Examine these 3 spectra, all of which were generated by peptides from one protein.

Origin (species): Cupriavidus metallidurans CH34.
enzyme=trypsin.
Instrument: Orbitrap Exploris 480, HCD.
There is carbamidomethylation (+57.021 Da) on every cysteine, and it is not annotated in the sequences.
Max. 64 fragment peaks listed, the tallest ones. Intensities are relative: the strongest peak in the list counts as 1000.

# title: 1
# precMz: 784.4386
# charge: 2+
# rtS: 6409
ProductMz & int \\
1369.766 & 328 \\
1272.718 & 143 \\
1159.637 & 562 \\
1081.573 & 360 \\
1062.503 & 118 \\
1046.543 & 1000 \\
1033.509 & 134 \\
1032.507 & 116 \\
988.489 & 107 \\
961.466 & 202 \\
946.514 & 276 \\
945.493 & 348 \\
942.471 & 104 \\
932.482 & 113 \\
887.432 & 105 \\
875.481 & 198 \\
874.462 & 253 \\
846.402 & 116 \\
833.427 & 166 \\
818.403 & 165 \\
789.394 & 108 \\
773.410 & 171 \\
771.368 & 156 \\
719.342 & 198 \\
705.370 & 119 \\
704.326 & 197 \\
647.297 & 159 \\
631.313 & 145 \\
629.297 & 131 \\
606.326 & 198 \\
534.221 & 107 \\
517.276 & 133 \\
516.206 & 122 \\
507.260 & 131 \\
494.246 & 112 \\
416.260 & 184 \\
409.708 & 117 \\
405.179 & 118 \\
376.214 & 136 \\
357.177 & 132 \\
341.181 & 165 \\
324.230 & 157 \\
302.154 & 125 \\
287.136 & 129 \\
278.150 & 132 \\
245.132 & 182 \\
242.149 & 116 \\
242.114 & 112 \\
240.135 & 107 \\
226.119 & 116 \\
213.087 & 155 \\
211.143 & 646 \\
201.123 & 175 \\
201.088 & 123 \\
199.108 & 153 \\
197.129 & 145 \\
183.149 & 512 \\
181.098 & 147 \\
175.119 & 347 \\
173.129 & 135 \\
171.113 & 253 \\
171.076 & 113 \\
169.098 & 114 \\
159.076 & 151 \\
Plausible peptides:
1. PTPLITATELDQLR (confidence 99%)
Fragment matches:
- 175.12: y1+ +R
- 416.26: y3+ +QL
- 773.41: y6+ +ELD
- 874.46: y7+ +T
- 945.49: y8+ +A
- 1046.54: y9+ +T
- 1159.64: y10+ +I
- 1272.72: y11+ +L
- 1369.77: y12+ +P
- 199.11: b2+ +PT
- 181.10: b2-H2O+
- 278.15: b3-H2O+
- 171.11: a2+
- 324.23: internal PLI
- 357.18: internal LDQ

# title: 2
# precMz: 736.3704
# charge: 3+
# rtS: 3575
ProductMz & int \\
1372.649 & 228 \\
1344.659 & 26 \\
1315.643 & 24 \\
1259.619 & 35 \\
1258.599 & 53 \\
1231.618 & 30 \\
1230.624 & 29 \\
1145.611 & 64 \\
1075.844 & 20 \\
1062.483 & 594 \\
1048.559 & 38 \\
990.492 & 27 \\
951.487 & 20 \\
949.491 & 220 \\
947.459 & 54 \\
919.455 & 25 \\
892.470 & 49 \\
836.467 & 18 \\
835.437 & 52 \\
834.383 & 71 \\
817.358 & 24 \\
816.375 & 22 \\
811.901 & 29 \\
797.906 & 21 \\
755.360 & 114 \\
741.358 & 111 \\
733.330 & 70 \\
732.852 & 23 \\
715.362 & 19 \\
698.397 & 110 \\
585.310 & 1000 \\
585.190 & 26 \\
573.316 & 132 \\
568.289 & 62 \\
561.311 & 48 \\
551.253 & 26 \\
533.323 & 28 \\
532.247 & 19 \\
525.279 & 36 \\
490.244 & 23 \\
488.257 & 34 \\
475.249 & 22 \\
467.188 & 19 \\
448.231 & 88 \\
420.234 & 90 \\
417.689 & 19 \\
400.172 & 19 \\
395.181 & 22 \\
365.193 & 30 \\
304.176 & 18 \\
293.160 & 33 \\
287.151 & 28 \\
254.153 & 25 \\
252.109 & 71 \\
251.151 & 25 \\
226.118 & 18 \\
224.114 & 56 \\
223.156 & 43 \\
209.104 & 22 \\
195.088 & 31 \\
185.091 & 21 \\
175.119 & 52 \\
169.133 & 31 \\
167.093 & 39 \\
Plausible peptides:
1. FRGENETLDPVGGHIPGAANR (confidence 99%)
Fragment matches:
- 175.12: y1+ +R
- 488.26: y5+
- 585.31: y6+ +P
- 293.16: y6++
- 698.40: y7+ +I
- 892.47: y9+ +GH
- 949.49: y10+ +G
- 475.25: y10++
- 1048.56: y11+ +V
- 1145.61: y12+ +P
- 573.32: y12++
- 304.18: b2+ +FR
- 490.24: b4+ +GE
- 733.33: b6+ +NE
- 834.38: b7+ +T
- 417.69: b7++
- 947.46: b8+ +L
- 1062.48: b9+ +D
- 1258.60: b11+ +PV
- 1315.64: b12+ +G
- 1372.65: b13+ +G
- 755.36: b14++ +H
- 811.90: b15++ +I
- 568.29: y6-NH3+
- 287.15: b2-NH3+
- 816.38: b7-H2O+
- 817.36: b7-NH3+
- 1344.66: a13+
- 167.09: internal GH-CO
- 195.09: internal GH
- 223.16: internal HI-CO
- 226.12: internal PGA
- 251.15: internal HI
- 252.11: internal GGH
- 365.19: internal GGHI
- 448.23: internal PVGGH
- 561.31: internal PVGGHI

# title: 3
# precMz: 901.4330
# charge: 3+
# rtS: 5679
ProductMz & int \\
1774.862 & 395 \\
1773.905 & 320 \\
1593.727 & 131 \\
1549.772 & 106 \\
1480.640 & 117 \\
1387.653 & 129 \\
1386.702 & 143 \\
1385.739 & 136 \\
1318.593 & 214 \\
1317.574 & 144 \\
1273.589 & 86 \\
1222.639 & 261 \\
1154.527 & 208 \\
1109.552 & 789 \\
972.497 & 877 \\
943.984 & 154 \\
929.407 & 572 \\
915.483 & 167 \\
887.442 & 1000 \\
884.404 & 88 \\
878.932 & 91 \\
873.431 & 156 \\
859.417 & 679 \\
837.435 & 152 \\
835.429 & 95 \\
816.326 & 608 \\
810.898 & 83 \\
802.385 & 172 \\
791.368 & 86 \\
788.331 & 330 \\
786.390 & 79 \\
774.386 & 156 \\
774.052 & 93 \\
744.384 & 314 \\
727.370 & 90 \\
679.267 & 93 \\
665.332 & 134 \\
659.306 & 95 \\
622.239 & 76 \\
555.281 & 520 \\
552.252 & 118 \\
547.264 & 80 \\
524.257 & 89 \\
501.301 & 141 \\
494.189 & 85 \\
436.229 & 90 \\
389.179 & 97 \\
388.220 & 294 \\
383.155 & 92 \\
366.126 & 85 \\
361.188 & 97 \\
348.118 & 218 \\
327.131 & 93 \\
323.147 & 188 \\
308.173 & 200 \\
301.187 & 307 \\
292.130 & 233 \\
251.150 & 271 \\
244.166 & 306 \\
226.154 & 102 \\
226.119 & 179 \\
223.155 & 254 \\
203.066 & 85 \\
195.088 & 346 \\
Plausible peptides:
1. DSYQQGHIPGAYYLHLDNELSGPK (confidence 99%)
Fragment matches:
- 244.17: y2+ +PK
- 301.19: y3+ +G
- 388.22: y4+ +S
- 501.30: y5+ +L
- 744.38: y7+ +NE
- 859.42: y8+ +D
- 972.50: y9+ +L
- 1109.55: y10+ +H
- 555.28: y10++
- 1222.64: y11+ +L
- 1773.91: y16+
- 887.44: y16++
- 943.98: y17++ +I
- 203.07: b2+ +DS
- 366.13: b3+ +Y
- 494.19: b4+ +Q
- 622.24: b5+ +Q
- 679.27: b6+ +G
- 816.33: b7+ +H
- 929.41: b8+ +I
- 1154.53: b11+ +PGA
- 1317.57: b12+ +Y
- 659.31: b12++
- 1480.64: b13+ +Y
- 1593.73: b14+ +L
- 226.15: y2-H2O+
- 727.37: y7-NH3+
- 878.93: y16-NH3++
- 348.12: b3-H2O+
- 788.33: a7+
- 195.09: internal GH
- 223.16: internal HI-CO
- 226.12: internal PGA
- 251.15: internal HI
- 292.13: internal YQ
- 308.17: internal GHI
- 323.15: internal QGH
- 327.13: internal YY
- 389.18: internal PGAY
- 436.23: internal QGHI
- 665.33: internal PGAYYL

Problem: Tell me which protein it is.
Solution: Sulfurtransferase (sseA, Q1LK29).

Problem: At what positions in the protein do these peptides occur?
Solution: PTPLITATELDQLR (2-15), DSYQQGHIPGAYYLHLDNELSGPK (39-62), FRGENETLDPVGGHIPGAANR (184-204).

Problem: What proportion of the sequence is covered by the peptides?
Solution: Coverage: 59 of 285 residues, 21%.